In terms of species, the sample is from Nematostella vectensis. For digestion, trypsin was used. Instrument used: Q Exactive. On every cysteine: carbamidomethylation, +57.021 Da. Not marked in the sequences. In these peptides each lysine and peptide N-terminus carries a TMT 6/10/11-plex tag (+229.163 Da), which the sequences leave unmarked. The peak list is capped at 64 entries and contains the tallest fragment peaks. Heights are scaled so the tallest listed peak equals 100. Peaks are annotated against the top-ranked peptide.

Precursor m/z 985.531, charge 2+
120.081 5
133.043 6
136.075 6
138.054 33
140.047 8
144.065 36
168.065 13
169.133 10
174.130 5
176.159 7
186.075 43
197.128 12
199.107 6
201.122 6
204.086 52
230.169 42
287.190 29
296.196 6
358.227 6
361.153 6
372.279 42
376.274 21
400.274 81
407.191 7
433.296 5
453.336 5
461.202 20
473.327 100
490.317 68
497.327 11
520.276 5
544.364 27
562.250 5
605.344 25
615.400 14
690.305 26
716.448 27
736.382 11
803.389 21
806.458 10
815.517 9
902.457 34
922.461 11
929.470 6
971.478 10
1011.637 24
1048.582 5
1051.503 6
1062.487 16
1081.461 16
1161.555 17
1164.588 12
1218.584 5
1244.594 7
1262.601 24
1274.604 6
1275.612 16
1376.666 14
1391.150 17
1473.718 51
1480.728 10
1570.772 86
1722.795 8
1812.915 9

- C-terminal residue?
  K (lysine).

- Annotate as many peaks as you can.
  y1	376.274
y2	433.296
y3	490.317
y4	605.344
y5	736.382
y6	922.461
y7	1051.503
y8	1164.588
y10	1376.666
y11	1473.718
y12	1570.772
b1	287.190
b2	400.274
b3	497.327
b6	806.458
b8	1048.582
b11	1480.728
a2	372.279
int PPPD	407.191
int PPPDI	520.276
intact tag	230.169

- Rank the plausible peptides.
  GLPPPDIEWMN[Deamidated]GGK [99%]

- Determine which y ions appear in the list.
  y1, y2, y3, y4, y5, y6, y7, y8, y10, y11 and y12.

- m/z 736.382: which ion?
  That's y5 at m/z 736.382, in other words the last 5 residues (MNGGK), charge 1+.

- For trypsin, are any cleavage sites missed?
  None present.